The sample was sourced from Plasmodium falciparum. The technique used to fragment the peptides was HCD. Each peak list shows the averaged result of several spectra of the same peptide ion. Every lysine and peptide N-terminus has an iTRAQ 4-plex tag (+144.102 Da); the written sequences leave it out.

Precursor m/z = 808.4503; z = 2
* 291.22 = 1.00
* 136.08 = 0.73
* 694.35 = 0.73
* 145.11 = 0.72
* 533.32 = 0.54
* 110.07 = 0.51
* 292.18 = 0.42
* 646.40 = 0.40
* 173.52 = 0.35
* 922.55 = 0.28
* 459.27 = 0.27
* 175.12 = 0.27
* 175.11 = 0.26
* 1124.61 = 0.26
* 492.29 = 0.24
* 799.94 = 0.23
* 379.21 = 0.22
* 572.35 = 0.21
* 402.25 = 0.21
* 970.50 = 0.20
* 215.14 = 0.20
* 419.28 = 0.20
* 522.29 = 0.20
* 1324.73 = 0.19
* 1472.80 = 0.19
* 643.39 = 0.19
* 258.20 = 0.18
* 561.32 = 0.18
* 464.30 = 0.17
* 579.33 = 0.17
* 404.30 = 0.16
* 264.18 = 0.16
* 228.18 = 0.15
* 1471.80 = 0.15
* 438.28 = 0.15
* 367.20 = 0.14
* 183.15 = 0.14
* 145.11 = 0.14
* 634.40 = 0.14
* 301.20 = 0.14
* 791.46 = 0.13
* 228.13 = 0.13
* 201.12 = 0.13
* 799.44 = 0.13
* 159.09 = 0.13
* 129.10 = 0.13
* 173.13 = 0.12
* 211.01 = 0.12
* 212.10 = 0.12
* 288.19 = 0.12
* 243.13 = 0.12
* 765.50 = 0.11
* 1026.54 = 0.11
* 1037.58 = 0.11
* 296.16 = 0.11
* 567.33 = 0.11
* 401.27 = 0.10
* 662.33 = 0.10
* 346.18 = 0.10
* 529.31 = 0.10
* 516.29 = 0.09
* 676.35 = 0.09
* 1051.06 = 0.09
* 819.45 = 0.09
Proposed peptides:
#1 FSLSDLYINQK	99%
Chemical formula: C69[13C]6H118N16[15N]2O21 | Residues whose order the peaks leave open: L6-Y7
Fragment assignments:
291.22,y1
136.08,imm. Y
694.35,b5
145.11,cleaved tag
533.32,y3
292.18,b1
646.40,y4
922.55,y6
1124.61,y8
492.29,b3
799.94,precursor-NH3++
379.21,b2
402.25,y2-NH3
970.50,b7
419.28,y2
1324.73,y10
561.32,b4-H2O
464.30,a3
579.33,b4
264.18,a1
228.13,internal IN
201.12,internal SL
799.44,precursor-H2O++
173.13,internal SL-CO
1037.58,y7
401.27,y2-H2O
516.29,y3-NH3
676.35,b5-H2O